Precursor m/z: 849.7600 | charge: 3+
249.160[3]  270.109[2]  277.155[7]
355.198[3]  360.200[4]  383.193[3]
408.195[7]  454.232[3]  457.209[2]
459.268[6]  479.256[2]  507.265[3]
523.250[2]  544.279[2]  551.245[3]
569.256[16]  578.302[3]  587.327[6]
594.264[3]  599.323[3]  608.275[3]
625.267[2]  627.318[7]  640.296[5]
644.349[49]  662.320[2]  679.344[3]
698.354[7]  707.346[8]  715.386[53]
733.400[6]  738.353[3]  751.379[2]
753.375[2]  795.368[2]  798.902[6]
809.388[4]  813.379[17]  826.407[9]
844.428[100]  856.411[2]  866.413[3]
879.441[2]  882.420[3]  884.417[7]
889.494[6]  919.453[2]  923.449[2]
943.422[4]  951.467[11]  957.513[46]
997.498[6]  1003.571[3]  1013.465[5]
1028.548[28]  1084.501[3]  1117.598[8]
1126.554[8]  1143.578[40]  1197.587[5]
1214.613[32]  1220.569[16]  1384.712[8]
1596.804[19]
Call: LYMVAEPFPDGLADAIEAGQVNAR
Chance of being right: 0.99
Alternative assignments: none
PTMs: none
Chemical formula: C113H175N29O36S
Precursor error: +4.2 ppm
Backbone bonds with an ion: 18 of 23
Species: Toxoplasma gondii
Observed mass: 2546.258 Da
Assignments: 360.200 (y3) | 459.268 (y4) | 587.327 (y5) | 644.349 (y6) | 715.386 (y7) | 844.428 (y8) | 957.513 (y9) | 479.256 (y9^2) | 1028.548 (y10) | 1143.578 (y11) | 1214.613 (y12) | 1384.712 (y14) | 1596.804 (y16) | 798.902 (y16^2) | 277.155 (b2) | 408.195 (b3) | 507.265 (b4) | 578.302 (b5) | 707.346 (b6) | 951.467 (b8) | 1220.569 (b11) | 627.318 (y6-NH3) | 698.354 (y7-NH3) | 1126.554 (y11-NH3) | 1197.587 (y12-NH3) | 249.160 (a2) | 270.109 (PDG internal) | 383.193 (PDGL internal) | 454.232 (PDGLA internal) | 457.209 (PFPD internal) | 569.256 (PDGLAD internal)

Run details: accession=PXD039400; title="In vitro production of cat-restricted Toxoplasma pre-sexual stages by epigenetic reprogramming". The study covers Homo sapiens and Toxoplasma gondii RH. The proteins underwent trypsin digestion. Note that the instrument was Q Exactive HF.